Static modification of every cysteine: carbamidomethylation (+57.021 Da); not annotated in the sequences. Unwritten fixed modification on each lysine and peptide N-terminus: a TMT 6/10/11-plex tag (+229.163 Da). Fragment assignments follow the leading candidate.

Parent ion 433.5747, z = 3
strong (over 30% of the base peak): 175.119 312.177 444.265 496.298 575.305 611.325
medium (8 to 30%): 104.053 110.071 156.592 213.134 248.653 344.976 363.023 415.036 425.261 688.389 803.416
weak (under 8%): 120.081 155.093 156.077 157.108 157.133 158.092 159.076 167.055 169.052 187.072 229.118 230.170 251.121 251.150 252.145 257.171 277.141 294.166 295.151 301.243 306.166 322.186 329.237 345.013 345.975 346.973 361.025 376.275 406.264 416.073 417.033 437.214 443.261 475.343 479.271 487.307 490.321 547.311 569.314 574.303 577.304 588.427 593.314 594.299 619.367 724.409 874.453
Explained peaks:
104.053  imm M
110.071  imm H
156.592  y2(2+)
157.108  y1-H2O
158.092  y1-NH3
159.076  internal-DA-CO
175.119  y1
187.072  internal-DA
213.134  y3(2+)
229.118  internal-LD
230.170  tag ion
248.653  y4(2+)
251.150  internal-LH
294.166  y2-H2O
295.151  y2-NH3
301.243  a1
306.166  y5(2+)
312.177  y2
322.186  internal-ALH
329.237  b1
425.261  y3
437.214  internal-DALH
444.265  b2
479.271  y4-NH3
496.298  y4
547.311  a3
575.305  b3
593.314  y5-H2O
594.299  y5-NH3
611.325  y5
688.389  b4
724.409  y6
803.416  b5
874.453  b6
What it could be:
1. VDMLDALHR: 0.99
Mods: only the fixed ones; Calculated mass: 1297.7015 Da; Bond coverage: 8 of 8; Precursor neutral mass: 1297.702 Da

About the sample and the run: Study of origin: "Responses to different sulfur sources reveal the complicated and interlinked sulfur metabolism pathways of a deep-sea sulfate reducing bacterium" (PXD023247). Sampled organism(s): Oceanidesulfovibrio marinus. Sample details: run type: fraction series; strain: CS1; material: cells. Proteolysis was carried out with trypsin. Instrument = Q Exactive Plus; fragmentation = HCD.